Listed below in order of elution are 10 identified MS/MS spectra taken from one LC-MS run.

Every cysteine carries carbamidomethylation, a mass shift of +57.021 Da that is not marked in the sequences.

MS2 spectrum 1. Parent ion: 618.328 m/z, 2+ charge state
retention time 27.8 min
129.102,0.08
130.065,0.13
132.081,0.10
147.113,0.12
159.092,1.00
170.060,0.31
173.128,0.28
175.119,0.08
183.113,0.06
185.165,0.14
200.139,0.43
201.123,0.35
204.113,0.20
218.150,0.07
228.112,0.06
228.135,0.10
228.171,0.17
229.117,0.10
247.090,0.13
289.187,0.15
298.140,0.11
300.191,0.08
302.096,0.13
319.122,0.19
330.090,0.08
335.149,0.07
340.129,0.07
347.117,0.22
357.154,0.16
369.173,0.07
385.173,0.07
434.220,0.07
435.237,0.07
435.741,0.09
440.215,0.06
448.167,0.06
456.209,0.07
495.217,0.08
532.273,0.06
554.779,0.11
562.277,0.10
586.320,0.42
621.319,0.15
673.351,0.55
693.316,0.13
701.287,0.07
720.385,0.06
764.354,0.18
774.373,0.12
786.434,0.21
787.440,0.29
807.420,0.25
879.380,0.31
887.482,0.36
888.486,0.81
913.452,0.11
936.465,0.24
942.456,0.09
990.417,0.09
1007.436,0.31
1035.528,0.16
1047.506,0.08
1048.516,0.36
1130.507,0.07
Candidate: SLVESVSSSVNK 0.99
Calculated monoisotopic mass: 1234.6405 Da
Cleavages seen: 6 of 11
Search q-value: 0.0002
Organism: Equus caballus
Explained peaks:
- 129.10: y1-H2O
- 147.11: y1
- 173.13: a2
- 183.11: b2-H2O
- 201.12: b2
- 300.19: b3
- 621.32: y6
- 720.39: y7
- 807.42: y8
- 936.47: y9
- 1035.53: y10
Probably mixed in: WCTISPAEAAK [z=2] - y2 218.15, y3 289.19, b2 347.12, b3 448.17, y6 586.32, y7 673.35, y8 786.43, y9 887.48, y10 1047.51

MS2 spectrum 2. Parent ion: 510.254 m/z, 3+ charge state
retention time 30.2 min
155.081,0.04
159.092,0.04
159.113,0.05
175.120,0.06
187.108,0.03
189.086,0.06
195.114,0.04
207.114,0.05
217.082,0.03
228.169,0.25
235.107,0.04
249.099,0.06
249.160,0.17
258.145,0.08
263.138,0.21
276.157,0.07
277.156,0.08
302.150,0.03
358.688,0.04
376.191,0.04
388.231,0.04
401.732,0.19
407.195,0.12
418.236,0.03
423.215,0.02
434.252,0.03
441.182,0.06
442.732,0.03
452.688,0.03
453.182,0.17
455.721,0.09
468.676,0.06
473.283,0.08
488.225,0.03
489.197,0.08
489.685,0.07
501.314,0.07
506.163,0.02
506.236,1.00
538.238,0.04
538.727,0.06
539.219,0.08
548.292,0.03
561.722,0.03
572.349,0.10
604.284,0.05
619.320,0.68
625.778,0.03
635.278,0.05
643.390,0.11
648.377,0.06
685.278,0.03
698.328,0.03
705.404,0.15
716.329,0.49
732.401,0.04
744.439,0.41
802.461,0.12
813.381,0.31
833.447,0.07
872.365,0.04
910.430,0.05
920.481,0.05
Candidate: RSFDIPPPPMDEK 0.90
Calculated monoisotopic mass: 1527.7392 Da
Cleavages seen: 5 of 12
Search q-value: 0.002
Organism: Equus caballus
Explained peaks:
- 195.11: internal PP
- 207.11: internal SF-CO
- 235.11: internal SF
- 258.15: y2-H2O
- 276.16: y2
- 358.69: b6++
- 407.20: y7++
- 441.18: internal PPMD
- 455.72: y8++
- 488.23: b4-H2O
- 506.24: b4
- 619.32: b5
- 716.33: y6
- 813.38: y7
- 910.43: y8

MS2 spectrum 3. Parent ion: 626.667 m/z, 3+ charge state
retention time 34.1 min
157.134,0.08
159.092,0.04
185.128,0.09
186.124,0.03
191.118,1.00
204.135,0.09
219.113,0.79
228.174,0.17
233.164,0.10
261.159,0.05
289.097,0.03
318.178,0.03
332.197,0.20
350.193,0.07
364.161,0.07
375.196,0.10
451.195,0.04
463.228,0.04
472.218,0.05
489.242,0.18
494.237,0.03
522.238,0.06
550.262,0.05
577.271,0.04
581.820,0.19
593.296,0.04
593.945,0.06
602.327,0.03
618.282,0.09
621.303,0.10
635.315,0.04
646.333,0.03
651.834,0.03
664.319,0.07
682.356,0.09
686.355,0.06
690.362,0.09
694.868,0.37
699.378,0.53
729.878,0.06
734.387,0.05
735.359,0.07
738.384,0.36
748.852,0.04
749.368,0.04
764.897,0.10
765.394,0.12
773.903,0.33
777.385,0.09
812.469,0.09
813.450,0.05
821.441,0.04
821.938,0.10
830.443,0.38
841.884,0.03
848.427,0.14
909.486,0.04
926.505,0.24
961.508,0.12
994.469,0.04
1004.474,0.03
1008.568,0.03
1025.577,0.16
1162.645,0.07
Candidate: AFLASPEHVNLPINGNGK 0.99
Calculated monoisotopic mass: 1876.9795 Da
Cleavages seen: 14 of 17
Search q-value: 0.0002
Organism: Equus caballus
Explained peaks:
- 157.13: internal LA-CO
- 185.13: internal LA
- 186.12: y2-H2O
- 191.12: a2
- 204.14: y2
- 219.11: b2
- 233.16: internal FL-CO
- 261.16: internal FL
- 318.18: y3
- 332.20: b3
- 350.19: y7++
- 364.16: internal PEH
- 375.20: y4
- 451.20: internal SPEH
- 463.23: internal PEHV
- 472.22: y5-NH3
- 489.24: y5
- 577.27: internal PEHVN
- 581.82: y11++
- 602.33: y6
- 682.36: y7-NH3
- 686.36: y13-NH3++
- 690.36: internal PEHVNL
- 694.87: y13++
- 699.38: y7
- 729.88: y14-NH3++
- 738.38: y14++
- 764.90: y15-H2O++
- 765.39: y15-NH3++
- 773.90: y15++
- 812.47: y8
- 821.44: y16-H2O++
- 821.94: y16-NH3++
- 830.44: y16++
- 909.49: y9-NH3
- 926.51: y9
- 1025.58: y10

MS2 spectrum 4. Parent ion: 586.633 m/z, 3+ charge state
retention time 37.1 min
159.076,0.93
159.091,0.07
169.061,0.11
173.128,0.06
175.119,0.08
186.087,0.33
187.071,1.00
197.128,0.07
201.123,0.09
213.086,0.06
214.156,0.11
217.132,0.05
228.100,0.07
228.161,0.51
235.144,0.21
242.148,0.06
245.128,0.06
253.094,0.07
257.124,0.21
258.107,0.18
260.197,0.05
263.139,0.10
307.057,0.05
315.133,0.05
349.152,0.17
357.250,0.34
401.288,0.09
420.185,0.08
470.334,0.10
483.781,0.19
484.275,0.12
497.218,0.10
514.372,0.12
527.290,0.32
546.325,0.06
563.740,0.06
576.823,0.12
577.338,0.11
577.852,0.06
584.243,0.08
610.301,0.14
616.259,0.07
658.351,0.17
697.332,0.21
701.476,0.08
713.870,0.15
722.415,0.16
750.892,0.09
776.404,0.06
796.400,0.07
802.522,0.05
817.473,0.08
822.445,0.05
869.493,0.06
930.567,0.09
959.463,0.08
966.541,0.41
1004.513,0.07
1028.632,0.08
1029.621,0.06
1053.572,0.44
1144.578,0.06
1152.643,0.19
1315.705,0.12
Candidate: DAAGQYVSPFHDIPLK 0.99
Calculated monoisotopic mass: 1756.8784 Da
Cleavages seen: 12 of 15
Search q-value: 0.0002
Organism: Equus caballus
Explained peaks:
- 159.08: a2
- 169.06: b2-H2O
- 186.09: internal GQ
- 187.07: b2
- 217.13: internal PF-CO
- 235.14: internal YV-CO
- 245.13: internal PF
- 253.09: internal HD
- 257.12: internal AGQ
- 258.11: b3
- 260.20: y2
- 263.14: internal YV
- 315.13: b4
- 349.15: internal GQY
- 357.25: y3
- 420.19: internal AGQY
- 470.33: y4
- 497.22: internal PFHD
- 527.29: y9++
- 576.82: y10++
- 610.30: internal PFHDI
- 658.35: y11++
- 713.87: y12-NH3++
- 722.42: y6
- 750.89: y13++
- 869.49: y7
- 966.54: y8
- 1053.57: y9
- 1152.64: y10
- 1315.71: y11

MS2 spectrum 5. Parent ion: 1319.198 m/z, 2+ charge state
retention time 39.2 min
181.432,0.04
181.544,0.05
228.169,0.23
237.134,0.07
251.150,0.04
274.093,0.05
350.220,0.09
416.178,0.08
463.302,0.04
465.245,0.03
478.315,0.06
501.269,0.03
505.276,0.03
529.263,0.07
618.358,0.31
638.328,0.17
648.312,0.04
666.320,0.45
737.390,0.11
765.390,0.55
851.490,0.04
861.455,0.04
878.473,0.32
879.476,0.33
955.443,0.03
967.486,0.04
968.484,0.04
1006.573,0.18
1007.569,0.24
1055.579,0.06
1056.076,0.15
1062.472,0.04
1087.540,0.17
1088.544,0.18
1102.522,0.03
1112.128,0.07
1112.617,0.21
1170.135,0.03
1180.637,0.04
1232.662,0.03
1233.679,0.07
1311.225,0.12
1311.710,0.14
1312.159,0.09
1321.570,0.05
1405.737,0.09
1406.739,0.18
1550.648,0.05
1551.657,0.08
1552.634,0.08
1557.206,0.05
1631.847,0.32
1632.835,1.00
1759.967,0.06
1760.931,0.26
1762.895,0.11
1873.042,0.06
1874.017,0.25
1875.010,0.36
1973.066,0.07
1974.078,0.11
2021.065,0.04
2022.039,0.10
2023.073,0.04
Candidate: SNVDLHVLKPEPELVYADLGSSVR 0.90
Calculated monoisotopic mass: 2636.3810 Da
Cleavages seen: 10 of 23
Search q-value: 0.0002
Organism: Equus caballus
Explained peaks:
- 350.22: internal LHV
- 416.18: b4
- 463.30: internal LHVL
- 465.25: internal VDLH
- 478.32: internal HVLK
- 501.27: a5
- 505.28: y5
- 529.26: b5
- 618.36: y6
- 638.33: a6
- 648.31: b6-H2O
- 666.32: b6
- 765.39: b7
- 861.46: b8-NH3
- 878.47: b8
- 879.48: b8 iso1
- 967.49: y9
- 968.48: y9 iso1
- 1006.57: b9
- 1232.66: b11
- 1311.71: b12-H2O
- 1405.74: y13
- 1631.85: y15

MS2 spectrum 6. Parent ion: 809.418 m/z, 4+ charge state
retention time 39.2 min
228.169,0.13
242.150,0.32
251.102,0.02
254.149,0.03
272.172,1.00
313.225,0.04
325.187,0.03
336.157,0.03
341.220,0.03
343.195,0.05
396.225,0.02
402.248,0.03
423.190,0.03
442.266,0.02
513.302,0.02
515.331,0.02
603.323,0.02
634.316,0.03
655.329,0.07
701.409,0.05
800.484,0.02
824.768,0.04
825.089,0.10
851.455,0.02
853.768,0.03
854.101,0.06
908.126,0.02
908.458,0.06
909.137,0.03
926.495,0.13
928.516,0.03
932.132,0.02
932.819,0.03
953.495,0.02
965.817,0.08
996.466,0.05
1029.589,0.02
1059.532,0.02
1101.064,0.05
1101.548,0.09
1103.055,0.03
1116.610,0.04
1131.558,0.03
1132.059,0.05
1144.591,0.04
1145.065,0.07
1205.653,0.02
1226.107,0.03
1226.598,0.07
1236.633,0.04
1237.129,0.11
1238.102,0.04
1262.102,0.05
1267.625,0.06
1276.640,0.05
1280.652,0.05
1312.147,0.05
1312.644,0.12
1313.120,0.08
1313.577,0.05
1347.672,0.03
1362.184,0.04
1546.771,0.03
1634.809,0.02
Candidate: GIAVTAYSPLGSPDRPWAKPEDPSLLEDPR 0.90
Calculated monoisotopic mass: 3233.6357 Da
Cleavages seen: 13 of 29
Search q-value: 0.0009
Explained peaks:
- 242.15: b3
- 251.10: internal YS
- 272.17: y2
- 313.23: a4
- 336.16: internal TAY
- 341.22: b4
- 423.19: internal TAYS
- 442.27: b5
- 513.30: b6
- 634.32: y11++
- 655.33: internal PSLLED
- 824.77: y22+++
- 853.77: y23+++
- 854.10: y23+++ iso1
- 908.13: y24+++
- 908.46: y24+++ iso1
- 926.50: y8
- 953.50: y16++
- 1059.53: y18++
- 1103.06: y19++
- 1131.56: y20++
- 1132.06: y20++ iso1
- 1236.63: y22++
- 1237.13: y22++ iso1
- 1238.10: b24-H2O++
- 1267.63: y11
- 1634.81: y14-H2O
Probably mixed in: TGLACSTQVWILNR [z=2] - b4 343.20, y3 402.25, y4 515.33, y5 701.41, y6 800.48, y8 1029.59

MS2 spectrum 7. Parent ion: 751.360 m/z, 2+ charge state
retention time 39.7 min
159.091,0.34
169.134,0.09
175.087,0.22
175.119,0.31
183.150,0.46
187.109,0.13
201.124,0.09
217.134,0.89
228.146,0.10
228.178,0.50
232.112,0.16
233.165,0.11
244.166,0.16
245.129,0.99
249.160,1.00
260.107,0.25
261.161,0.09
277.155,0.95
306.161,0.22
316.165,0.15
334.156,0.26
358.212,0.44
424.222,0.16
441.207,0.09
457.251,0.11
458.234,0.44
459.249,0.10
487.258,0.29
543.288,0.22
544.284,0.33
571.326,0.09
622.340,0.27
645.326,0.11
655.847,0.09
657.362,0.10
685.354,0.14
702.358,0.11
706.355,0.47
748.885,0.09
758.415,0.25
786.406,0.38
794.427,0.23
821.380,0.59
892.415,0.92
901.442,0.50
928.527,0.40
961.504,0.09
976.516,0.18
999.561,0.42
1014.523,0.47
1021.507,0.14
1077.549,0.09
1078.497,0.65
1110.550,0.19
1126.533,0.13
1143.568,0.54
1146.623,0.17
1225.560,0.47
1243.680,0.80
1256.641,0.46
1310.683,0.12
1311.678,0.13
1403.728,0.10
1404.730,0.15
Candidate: YLFWADYGQNPK 0.99
Calculated monoisotopic mass: 1500.7038 Da
Cleavages seen: 8 of 11
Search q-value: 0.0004
Organism: Equus caballus
Explained peaks:
- 159.09: imm W
- 244.17: y2
- 249.16: a2
- 277.16: b2
- 358.21: y3
- 424.22: b3
- 543.29: y5
- 706.36: y6
- 821.38: y7
- 892.42: y8
- 1078.50: y9
- 1225.56: y10

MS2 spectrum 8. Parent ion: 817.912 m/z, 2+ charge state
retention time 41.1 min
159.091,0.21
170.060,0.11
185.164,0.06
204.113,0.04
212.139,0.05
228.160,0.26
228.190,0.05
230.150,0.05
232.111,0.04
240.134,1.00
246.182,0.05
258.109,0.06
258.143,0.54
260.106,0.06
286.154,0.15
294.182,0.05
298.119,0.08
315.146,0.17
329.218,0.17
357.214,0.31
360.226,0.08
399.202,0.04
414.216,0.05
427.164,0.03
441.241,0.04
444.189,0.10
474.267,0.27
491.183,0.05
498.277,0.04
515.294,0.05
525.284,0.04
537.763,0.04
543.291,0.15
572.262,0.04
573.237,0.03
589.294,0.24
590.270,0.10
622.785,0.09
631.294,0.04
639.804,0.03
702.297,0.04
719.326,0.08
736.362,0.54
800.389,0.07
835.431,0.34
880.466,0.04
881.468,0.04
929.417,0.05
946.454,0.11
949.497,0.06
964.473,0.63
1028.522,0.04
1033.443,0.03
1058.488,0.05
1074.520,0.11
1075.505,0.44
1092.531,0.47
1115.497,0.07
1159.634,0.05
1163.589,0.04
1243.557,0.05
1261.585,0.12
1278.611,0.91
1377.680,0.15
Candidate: GSIVWQEVFDNNVK 0.99
Calculated monoisotopic mass: 1633.8100 Da
Cleavages seen: 10 of 13
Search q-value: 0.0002
Organism: Equus caballus
Explained peaks:
- 159.09: imm W
- 230.15: a3
- 240.13: b3-H2O
- 246.18: y2
- 258.11: internal QE
- 258.14: b3
- 286.15: internal VW
- 315.15: internal WQ
- 329.22: a4
- 357.21: b4
- 360.23: y3
- 414.22: internal VWQ
- 444.19: internal WQE
- 474.27: y4
- 515.29: a5
- 525.28: b5-H2O
- 537.76: y9-H2O++
- 543.29: b5
- 572.26: y5-NH3
- 589.29: y5
- 631.29: y10-NH3++
- 639.80: y10++
- 736.36: y6
- 800.39: b7
- 835.43: y7
- 946.45: y8-H2O
- 964.47: y8
- 1028.52: b9-H2O
- 1074.52: y9-H2O
- 1075.51: y9-NH3
- 1092.53: y9
- 1261.59: y10-NH3
- 1278.61: y10
- 1377.68: y11

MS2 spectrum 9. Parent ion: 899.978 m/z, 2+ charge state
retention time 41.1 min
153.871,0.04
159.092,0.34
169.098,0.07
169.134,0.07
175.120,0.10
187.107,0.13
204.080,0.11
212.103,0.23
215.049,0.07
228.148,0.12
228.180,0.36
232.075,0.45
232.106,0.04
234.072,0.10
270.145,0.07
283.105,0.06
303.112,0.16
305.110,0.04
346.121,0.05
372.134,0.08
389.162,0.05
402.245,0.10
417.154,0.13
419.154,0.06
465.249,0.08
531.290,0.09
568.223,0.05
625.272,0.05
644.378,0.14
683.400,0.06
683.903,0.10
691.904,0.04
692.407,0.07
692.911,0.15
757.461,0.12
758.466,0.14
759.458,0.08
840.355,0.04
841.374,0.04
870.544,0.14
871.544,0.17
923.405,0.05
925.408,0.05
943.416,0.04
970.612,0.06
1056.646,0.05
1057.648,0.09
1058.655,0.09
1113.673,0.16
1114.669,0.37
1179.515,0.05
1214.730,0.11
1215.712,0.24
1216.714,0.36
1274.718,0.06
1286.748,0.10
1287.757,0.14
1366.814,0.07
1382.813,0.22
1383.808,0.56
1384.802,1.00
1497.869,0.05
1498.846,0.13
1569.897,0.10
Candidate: ACANPATGSVILLENLR 0.99
Calculated monoisotopic mass: 1797.9407 Da
Cleavages seen: 12 of 16
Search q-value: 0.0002
Organism: Equus caballus
Explained peaks:
- 175.12: y1
- 204.08: a2
- 232.08: b2
- 270.15: internal PAT
- 303.11: b3
- 346.12: internal CAN
- 389.16: a4
- 402.25: y3
- 417.15: b4
- 531.29: y4
- 568.22: b6-NH3
- 644.38: y5
- 683.40: y13-NH3++
- 683.90: y13-NH3++ iso1
- 691.90: y13++
- 692.41: y13++ iso1
- 757.46: y6
- 870.54: y7
- 1056.65: y9
- 1113.67: y10
- 1214.73: y11
- 1382.81: y13

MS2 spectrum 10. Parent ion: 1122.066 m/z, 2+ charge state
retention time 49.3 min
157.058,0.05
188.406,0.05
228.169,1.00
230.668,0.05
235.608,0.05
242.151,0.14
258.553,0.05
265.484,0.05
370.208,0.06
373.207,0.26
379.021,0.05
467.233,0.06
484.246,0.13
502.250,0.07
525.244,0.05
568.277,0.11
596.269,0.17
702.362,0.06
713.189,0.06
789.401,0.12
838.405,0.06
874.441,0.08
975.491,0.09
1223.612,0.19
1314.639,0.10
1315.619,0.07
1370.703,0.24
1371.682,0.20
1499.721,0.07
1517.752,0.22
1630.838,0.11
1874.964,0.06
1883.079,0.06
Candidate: AGLQNELFFTFSVSSIEPEK 0.99
Calculated monoisotopic mass: 2242.1158 Da
Cleavages seen: 12 of 19
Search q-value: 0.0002
Organism: Equus caballus
Explained peaks:
- 242.15: b3
- 370.21: b4
- 373.21: y3
- 467.23: b5-NH3
- 484.25: b5
- 502.25: y4
- 596.27: b6-NH3
- 702.36: y6
- 789.40: y7
- 975.49: y9
- 1223.61: y11
- 1370.70: y12
- 1499.72: y13-H2O
- 1517.75: y13
- 1630.84: y14

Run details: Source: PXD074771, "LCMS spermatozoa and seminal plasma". The sample originates from Equus caballus. Paired proteomic comparison of seminal plasma and spermatozoa fractions obtained from the same ejaculates of adult stallions. The aim is to compare abundance-based functional specialization between the two semen compartments. Conditions of this sample: material: spermatozoa (semen pellet). Digestion protease: trypsin. Instrument = Q Exactive HF; fragmentation = HCD.